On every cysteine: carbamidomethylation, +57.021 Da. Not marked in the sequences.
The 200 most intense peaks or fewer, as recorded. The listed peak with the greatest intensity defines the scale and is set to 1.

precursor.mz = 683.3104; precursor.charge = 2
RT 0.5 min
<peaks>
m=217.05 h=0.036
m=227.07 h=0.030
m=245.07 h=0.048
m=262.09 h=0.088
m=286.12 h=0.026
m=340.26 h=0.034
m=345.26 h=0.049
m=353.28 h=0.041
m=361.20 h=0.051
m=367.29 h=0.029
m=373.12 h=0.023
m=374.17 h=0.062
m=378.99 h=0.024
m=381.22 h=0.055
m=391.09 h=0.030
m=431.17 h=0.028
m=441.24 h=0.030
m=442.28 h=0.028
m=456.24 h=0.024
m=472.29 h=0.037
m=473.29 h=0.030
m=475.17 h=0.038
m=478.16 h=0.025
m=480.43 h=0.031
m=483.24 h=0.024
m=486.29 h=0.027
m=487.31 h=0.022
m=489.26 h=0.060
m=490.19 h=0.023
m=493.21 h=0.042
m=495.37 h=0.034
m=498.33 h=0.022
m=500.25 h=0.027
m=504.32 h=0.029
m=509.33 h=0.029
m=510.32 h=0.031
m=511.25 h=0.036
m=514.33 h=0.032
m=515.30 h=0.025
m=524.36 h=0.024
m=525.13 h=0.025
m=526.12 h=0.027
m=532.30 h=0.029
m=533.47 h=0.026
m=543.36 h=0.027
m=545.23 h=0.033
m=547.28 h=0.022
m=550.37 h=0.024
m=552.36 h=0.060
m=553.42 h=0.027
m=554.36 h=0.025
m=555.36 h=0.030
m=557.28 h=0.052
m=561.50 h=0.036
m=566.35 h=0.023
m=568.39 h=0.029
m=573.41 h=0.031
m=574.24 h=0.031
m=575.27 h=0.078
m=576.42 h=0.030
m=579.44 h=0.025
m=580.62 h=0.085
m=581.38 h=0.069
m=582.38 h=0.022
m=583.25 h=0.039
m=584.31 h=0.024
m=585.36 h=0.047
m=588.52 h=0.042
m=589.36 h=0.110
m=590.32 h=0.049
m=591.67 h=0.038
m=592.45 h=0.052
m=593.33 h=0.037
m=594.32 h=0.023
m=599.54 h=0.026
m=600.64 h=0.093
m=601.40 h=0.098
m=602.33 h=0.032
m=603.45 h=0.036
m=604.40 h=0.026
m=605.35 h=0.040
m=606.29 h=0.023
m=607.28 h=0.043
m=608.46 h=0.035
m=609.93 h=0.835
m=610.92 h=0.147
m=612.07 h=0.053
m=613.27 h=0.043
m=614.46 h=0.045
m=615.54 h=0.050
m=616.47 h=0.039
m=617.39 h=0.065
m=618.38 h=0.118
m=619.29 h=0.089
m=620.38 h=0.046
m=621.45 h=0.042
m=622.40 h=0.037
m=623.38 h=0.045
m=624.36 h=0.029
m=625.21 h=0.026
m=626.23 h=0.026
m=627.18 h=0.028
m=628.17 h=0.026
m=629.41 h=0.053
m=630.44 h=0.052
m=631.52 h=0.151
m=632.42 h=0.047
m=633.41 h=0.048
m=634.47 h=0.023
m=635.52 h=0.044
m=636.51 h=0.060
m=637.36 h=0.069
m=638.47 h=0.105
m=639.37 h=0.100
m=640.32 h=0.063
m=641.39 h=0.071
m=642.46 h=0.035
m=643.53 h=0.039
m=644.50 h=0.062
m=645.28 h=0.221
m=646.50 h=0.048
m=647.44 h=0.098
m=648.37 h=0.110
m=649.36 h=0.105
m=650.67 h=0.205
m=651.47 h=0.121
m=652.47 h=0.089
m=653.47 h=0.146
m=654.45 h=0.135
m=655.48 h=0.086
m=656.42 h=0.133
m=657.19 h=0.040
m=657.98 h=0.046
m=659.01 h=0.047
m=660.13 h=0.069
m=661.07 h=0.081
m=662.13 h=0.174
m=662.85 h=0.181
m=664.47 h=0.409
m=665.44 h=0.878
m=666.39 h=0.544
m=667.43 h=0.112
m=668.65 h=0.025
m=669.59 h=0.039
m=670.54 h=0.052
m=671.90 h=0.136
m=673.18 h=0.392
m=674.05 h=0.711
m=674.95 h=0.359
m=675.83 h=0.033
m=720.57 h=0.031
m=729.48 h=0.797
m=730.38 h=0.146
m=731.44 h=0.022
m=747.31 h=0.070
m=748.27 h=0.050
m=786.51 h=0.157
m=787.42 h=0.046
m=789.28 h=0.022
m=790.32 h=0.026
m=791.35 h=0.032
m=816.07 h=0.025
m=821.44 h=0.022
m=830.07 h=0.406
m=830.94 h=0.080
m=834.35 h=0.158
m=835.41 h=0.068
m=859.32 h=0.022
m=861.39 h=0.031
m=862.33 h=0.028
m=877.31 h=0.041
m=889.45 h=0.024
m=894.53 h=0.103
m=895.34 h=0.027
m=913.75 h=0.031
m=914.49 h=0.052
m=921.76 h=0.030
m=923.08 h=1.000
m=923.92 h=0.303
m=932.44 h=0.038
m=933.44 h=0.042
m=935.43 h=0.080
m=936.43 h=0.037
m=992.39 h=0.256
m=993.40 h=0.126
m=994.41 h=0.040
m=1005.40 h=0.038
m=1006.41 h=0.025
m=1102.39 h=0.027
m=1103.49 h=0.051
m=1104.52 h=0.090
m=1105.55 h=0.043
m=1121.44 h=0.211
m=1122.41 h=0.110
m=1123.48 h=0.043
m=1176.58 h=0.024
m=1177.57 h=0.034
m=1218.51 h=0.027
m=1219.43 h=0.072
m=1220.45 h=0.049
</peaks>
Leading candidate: FPEGTSEEQVDK
Confidence: 0.99
Could also be: nothing close
PTMs: none
Theoretical neutral mass: 1364.6096 Da
Matched intensity: 20%
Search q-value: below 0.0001
Observed mass: 1364.606 Da
Residues the ladder does not order: none
Assigned peaks:
mz,ion
262.09,y2
361.20,y3
489.26,y4
618.38,y5
747.31,y6
834.35,y7
935.43,y8
992.39,y9
1121.44,y10
1218.51,y11
609.93,y11²⁺
431.17,b4
877.31,b8
1005.40,b9
1104.52,b10
1219.43,b11
227.07,b2-H2O
674.05,precursor-H2O²⁺
490.19,y4 13C
835.41,y7 13C
936.43,y8 13C
993.40,y9 13C
1006.41,b9 13C
1105.55,b10 13C
1122.41,y10 13C
1220.45,b11 13C

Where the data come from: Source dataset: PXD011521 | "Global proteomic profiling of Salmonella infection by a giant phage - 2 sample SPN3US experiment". The enzyme used for digestion was trypsin. MS instrument: LTQ Orbitrap Velos. Fragments were measured at unit resolution, so match them within 0.5 m/z.